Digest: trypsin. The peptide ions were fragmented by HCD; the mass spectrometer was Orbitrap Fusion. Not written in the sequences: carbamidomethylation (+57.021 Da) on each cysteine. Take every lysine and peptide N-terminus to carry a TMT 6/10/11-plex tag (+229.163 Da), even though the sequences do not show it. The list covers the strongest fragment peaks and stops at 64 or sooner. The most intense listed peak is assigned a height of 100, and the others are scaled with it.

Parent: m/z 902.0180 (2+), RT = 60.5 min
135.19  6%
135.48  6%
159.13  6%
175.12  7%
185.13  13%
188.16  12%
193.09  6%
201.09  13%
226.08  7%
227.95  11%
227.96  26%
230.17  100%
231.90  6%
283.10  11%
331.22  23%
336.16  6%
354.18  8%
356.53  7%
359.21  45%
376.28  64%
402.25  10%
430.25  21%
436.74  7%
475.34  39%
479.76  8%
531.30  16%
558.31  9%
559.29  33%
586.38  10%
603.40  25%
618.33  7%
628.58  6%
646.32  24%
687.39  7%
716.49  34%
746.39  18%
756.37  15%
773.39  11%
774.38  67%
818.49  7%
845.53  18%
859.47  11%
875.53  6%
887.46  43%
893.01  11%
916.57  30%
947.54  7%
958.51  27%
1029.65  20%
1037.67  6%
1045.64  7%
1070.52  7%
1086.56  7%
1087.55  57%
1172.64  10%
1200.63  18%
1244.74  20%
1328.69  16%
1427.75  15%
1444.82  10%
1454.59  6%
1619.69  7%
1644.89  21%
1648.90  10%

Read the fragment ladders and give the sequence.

Precursor m/z 902.0180, charge 2+, neutral mass 1802.021 Da.

Starting from water plus a proton (19.018), the y series reads from the C-terminus:
y1 376.28: +357.26 = K(+229.16)
y2 475.34: +99.06 = V
y3 603.40: +128.06 = Q
y4 716.49: +113.09 = L/I
y5 845.53: +129.04 = E
y6 916.57: +71.04 = A
y7 1029.65: +113.08 = L/I
y9 1244.74: +215.09 = tentatively N + T, or Q + S, order unknown
y11 1444.82: +200.08 = tentatively A + E, order unknown
MH+ exceeds the last y ion by 358.21, corresponding to possibly E, after taking off the terminal +229.16

b-ion series, N-terminus onward, starting at 1.007 (a proton):
b1 359.21: +358.20 = possibly E, after taking off the terminal +229.16
b2 430.25: +71.04 = A
b3 559.29: +129.04 = E
b4 646.32: +87.03 = S
b5 774.38: +128.06 = Q
b6 887.46: +113.08 = L/I
b7 958.51: +71.05 = A
b8 1087.55: +129.04 = E
b9 1200.63: +113.08 = L/I
b10 1328.69: +128.06 = Q
b11 1427.75: +99.06 = V
Mass difference, last b ion to MH+ minus H2O: 357.27 = K(+229.16)

Partial sequence: <gap 358.20>AESQLAELQVK. Mass does not tell L from I, so L stands for either.

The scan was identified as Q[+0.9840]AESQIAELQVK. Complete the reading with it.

358.20 = [+229.1629]-Q[+0.9840] (calculated 358.206)
Its calculated mass is 1802.019 Da, and the precursor gives 1802.021.

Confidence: confident, 99%
Interpreted peaks: 185.13: int. IA | 201.09: int. AE | 230.17: cleaved tag | 331.22: a1 | 359.21: b1 | 376.28: y1 | 402.25: a2 | 430.25: b2 | 475.34: y2 | 531.30: a3 | 559.29: b3 | 586.38: y3-17 | 603.40: y3 | 618.33: a4 | 646.32: b4 | 687.39: y10^2 | 716.49: y4 | 746.39: a5 | 756.37: b5-18 | 774.38: b5 | 845.53: y5 | 859.47: a6 | 887.46: b6 | 893.01: precursor-18^2 | 916.57: y6 | 958.51: b7 | 1029.65: y7 | 1070.52: b8-17 | 1087.55: b8 | 1172.64: a9 | 1200.63: b9 | 1244.74: y9 | 1328.69: b10 | 1427.75: b11 | 1444.82: y11